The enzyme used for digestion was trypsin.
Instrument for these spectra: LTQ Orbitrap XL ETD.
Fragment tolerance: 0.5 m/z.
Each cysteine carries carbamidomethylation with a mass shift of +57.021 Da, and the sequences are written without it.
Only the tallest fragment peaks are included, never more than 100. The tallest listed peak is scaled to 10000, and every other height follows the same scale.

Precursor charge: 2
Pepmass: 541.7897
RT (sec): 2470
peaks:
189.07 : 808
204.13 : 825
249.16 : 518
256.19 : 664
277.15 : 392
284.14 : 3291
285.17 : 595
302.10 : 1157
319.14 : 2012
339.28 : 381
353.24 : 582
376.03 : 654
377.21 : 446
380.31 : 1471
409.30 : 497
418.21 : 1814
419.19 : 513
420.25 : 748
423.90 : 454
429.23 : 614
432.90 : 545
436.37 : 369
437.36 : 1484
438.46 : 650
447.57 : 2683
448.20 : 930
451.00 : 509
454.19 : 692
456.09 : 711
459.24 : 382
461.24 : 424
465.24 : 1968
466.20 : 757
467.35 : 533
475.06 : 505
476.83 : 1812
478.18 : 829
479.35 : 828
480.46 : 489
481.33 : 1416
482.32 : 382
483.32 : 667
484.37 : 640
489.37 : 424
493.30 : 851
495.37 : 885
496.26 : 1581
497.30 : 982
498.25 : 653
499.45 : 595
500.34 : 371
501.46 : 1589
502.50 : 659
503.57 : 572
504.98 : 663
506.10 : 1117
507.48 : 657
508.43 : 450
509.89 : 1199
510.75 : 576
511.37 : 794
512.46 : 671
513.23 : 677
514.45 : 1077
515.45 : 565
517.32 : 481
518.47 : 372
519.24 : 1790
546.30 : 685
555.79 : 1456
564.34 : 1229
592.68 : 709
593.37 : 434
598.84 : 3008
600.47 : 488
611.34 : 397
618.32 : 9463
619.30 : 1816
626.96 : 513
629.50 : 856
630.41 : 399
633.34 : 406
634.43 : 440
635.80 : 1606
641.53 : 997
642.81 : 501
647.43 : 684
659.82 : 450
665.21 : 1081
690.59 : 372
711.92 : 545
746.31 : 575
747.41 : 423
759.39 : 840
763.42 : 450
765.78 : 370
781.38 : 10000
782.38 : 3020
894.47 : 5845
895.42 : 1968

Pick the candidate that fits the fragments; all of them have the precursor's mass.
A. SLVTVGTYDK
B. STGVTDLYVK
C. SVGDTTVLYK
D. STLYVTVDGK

D, namely STLYVTVDGK. Ion types: b and y; matched: 2 for A, 7 for B, 3 for C and 14 for D.

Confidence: confident
Explained peaks:
204.13 → y2
319.14 → y3
418.21 → y4
519.24 → y5
618.32 → y6
781.38 → y7
894.47 → y8
189.07 → b2
302.10 → b3
465.24 → b4
564.34 → b5
665.21 → b6
763.42 → y7-H2O
284.14 → b3-H2O
546.30 → b5-H2O
448.20 → b4-NH3 or y8++
419.19 → y4 isotope
466.20 → b4 isotope
619.30 → y6 isotope
782.38 → y7 isotope
895.42 → y8 isotope